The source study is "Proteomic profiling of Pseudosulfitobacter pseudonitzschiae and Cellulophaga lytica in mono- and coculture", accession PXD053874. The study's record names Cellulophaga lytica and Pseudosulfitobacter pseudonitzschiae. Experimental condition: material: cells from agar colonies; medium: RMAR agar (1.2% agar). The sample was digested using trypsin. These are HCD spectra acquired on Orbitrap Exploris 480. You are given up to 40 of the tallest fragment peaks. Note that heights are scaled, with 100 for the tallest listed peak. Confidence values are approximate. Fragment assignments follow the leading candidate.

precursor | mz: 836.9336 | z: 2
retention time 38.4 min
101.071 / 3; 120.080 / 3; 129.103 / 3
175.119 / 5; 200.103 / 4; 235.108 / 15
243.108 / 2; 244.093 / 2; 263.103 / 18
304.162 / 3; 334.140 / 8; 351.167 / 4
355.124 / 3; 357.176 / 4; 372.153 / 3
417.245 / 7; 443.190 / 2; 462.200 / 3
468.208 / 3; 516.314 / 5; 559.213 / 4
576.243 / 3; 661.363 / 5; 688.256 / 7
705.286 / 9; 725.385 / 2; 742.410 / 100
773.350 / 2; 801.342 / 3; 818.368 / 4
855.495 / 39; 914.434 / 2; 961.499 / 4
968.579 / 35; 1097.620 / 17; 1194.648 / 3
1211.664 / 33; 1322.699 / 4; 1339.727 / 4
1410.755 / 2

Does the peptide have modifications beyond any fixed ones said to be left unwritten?
No, none.

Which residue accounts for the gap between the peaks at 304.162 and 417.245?
Taking the difference yields 113.083, in agreement with leucine or isoleucine (L/I), residue mass 113.084.

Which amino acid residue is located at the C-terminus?
R, arginine.

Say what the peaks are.
101.071 is immonium Q; 120.080 is immonium F; 175.119 is y1+; 200.103 is AQ internal; 235.108 is a2+; 243.108 is QN internal; 244.093 is NE internal; 263.103 is b2+; 304.162 is y2+; 334.140 is b3+; 357.176 is NEL internal; 372.153 is QNE internal; 417.245 is y3+; 443.190 is AQNE internal; 462.200 is b4+; 516.314 is y4+; 559.213 is b5-NH3+; 576.243 is b5+; 661.363 is y11-H2O++; 688.256 is b6-NH3+; 705.286 is b6+; 725.385 is y6-NH3+; 742.410 is y6+; 801.342 is b7-NH3+; 818.368 is b7+; 855.495 is y7+; 914.434 is b8-NH3+; 968.579 is y8+; 1097.620 is y9+; 1194.648 is y10-NH3+; 1211.664 is y10+; 1322.699 is y11-NH3+; 1339.727 is y11+; 1410.755 is y12+

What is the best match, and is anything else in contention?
{"DFAQNELLPEVIER": "99%"}